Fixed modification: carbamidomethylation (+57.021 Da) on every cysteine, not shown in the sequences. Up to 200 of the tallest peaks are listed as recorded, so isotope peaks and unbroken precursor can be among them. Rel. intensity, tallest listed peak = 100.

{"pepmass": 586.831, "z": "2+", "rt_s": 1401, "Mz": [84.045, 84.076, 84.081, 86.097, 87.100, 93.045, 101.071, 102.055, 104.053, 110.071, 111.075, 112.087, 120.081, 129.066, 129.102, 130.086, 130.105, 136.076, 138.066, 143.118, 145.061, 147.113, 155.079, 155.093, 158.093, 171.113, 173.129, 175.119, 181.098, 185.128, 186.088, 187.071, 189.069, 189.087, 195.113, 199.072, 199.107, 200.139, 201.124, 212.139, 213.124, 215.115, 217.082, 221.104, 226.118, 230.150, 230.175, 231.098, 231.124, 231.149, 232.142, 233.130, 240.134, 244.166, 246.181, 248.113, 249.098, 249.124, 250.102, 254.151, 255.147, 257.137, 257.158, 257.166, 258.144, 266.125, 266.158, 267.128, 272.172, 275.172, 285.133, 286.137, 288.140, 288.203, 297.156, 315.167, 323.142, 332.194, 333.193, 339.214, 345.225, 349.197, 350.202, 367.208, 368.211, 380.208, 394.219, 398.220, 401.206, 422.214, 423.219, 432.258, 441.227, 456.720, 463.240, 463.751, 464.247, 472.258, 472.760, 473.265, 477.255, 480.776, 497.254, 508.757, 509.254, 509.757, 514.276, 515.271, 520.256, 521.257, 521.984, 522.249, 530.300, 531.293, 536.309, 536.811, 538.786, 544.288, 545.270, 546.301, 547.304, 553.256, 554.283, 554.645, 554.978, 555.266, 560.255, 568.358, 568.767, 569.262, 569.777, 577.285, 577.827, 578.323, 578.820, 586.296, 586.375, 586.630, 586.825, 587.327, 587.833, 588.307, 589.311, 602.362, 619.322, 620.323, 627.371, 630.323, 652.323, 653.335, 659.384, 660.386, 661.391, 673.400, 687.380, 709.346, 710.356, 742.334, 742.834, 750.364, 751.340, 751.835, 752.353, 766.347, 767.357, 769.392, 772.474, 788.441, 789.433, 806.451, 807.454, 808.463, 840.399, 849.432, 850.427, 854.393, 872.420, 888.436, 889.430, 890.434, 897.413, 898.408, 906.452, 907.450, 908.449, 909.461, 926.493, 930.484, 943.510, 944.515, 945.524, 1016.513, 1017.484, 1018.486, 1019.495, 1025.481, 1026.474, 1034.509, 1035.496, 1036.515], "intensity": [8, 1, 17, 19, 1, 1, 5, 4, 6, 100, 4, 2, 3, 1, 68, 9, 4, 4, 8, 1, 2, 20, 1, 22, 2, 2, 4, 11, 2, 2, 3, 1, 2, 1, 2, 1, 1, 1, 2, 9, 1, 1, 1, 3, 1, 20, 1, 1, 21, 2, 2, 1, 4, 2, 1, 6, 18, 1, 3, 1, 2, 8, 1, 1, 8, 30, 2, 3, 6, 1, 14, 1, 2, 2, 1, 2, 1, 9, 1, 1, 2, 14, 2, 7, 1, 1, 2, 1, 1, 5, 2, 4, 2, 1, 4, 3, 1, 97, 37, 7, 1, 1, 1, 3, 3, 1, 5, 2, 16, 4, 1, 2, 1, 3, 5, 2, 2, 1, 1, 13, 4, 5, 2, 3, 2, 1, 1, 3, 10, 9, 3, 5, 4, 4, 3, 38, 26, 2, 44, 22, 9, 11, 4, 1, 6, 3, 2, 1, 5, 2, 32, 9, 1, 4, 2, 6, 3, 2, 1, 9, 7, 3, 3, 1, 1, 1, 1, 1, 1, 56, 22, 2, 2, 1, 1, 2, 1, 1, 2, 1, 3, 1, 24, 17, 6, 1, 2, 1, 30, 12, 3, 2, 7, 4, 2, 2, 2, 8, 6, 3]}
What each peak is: 110.071 is imm(H); 472.258 is y8(2+); 806.451 is y7; 472.760 is y8(2+) isotope; 659.384 is y6; 943.510 is y8; 807.454 is y7 isotope; 230.150 is b2; 86.097 is imm(L/I); 84.081 is imm(K-NH3); 285.133 is internal HF; 349.197 is b3-H2O; 546.301 is y5; 944.515 is y8 isotope; 175.119 is y1; 212.139 is b2-H2O; 660.386 is y6 isotope; 258.144 is internal SLG; 257.137 is internal HF-CO; 367.208 is b3; 473.265 is y8(2+) 2nd isotope; 514.276 is b4; 536.309 is y9(2+); 578.323 is parent-NH3(2+); 240.134 is internal SLG-H2O; 432.258 is y4; 173.129 is internal SL-CO; 111.075 is imm(H) isotope; 577.827 is parent-H2O(2+); 547.304 is y5 isotope; 120.081 is imm(F); 463.751 is y8-NH3(2+); 945.524 is y8 2nd isotope; 578.820 is parent-NH3(2+) isotope; 536.811 is y9(2+) isotope; 315.167 is internal LNS; 112.087 is imm(R-NH3); 232.142 is y2; 201.124 is internal SL; 926.493 is y8-NH3; 808.463 is y7 2nd isotope; 345.225 is y3; 158.093 is y1-NH3; 171.113 is internal LG; 350.202 is b3-H2O isotope; 627.371 is b5; 143.118 is internal LG-CO; 297.156 is internal LNS-H2O; 213.124 is b2-NH3; 661.391 is y6 2nd isotope; 398.220 is internal HFL; 339.214 is a3; 497.254 is b4-NH3; 788.441 is y7-H2O; 286.137 is internal HF isotope; 87.100 is imm(L/I) isotope; 789.433 is y7-NH3; 368.211 is b3 isotope; 215.115 is y2-NH3
Assignment: TKHFLNSLGR
How sure: 0.99
Modified residues: none
Chemical formula: C52H85N17O14
Matched intensity: 47%
Backbone bonds with an ion: 9 of 9
Neutral mass: 1171.647 Da

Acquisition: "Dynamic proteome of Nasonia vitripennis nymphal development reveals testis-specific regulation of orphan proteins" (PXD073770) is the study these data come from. The sample was prepared from Nasonia vitripennis. Digested with trypsin. Spectra were acquired on Q Exactive HF.